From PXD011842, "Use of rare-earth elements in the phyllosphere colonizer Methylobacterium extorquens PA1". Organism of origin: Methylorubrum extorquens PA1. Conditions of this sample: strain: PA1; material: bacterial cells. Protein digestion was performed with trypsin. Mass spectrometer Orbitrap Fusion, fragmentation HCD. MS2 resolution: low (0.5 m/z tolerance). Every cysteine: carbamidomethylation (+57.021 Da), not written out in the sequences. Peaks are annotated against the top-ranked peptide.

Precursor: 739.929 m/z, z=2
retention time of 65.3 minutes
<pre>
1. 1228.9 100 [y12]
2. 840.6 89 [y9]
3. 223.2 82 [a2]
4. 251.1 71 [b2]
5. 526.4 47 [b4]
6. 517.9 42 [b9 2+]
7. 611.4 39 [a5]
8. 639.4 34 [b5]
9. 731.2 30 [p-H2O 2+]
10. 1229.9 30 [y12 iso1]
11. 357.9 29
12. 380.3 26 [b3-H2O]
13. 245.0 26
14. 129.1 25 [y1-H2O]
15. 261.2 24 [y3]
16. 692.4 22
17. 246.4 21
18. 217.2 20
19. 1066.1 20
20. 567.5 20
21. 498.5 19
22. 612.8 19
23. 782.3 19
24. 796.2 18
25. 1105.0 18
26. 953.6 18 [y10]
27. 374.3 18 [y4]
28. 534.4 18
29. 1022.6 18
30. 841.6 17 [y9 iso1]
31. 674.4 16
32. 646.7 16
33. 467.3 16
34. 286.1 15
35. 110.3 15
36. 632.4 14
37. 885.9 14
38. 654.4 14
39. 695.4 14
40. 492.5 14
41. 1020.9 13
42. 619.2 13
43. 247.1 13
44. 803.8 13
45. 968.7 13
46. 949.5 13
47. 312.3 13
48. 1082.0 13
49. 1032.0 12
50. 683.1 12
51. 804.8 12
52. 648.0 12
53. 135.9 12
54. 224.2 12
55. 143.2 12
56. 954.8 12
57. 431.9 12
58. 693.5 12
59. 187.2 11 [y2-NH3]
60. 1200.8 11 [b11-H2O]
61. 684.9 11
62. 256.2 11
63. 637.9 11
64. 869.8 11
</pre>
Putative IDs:
1. HLFQIPVQAAIGGK (99%)
Modified residues: none
Molecular formula: C69H111N19O17
Calculated mass: 1477.8405 Da
Matched intensity: 50%
Bond coverage: 6 of 13
Order taken from the database: H1-L2, F3-Q4, P6-A9, G12-K14